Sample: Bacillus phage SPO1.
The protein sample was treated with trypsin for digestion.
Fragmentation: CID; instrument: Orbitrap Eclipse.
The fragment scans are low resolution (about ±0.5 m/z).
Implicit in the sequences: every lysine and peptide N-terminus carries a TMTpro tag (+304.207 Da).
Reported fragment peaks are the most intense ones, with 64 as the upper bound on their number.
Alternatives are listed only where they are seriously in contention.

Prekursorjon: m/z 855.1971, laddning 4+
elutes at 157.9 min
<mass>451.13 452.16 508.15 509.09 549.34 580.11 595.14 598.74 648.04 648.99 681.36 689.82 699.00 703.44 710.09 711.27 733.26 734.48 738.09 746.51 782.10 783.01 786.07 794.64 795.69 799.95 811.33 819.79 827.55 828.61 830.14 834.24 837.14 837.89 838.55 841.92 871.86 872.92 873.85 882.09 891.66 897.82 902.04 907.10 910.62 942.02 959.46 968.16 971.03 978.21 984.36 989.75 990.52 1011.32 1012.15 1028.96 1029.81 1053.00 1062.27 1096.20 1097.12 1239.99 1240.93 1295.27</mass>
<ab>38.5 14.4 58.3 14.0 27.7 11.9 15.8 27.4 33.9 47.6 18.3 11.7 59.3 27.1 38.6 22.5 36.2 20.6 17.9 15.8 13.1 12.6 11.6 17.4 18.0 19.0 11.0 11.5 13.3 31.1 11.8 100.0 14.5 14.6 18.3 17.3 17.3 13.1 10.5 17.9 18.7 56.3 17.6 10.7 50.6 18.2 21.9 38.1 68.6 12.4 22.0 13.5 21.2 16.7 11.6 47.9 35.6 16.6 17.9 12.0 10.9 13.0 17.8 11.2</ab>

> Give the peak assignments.
451.13	y1
452.16	y1 isotope
508.15	y2
509.09	y2 isotope
595.14	y3
681.36	y11++
710.09	y4
711.27	y4 isotope
828.61	b14++
838.55	y14++
871.86	b15++
882.09	y15++ or y6
910.62	y16++
968.16	y17++
1011.32	y18++
1028.96	b18++
1062.27	y19++
1239.99	b22++

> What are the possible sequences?
GSIDDSAM[Oxidation]VVTSDGSSNIPIVIGTADSGK
Confidence: probable, 90%
Close rivals: none

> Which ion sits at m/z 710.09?
The ion y4 accounts for m/z 710.09: the last 4 residues (DSGK), charge 1+.

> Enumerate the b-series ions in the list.
b14, b15, b18 and b22.

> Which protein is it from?
Tail sheath protein (9.1, B6V2P4), residues 22 to 50.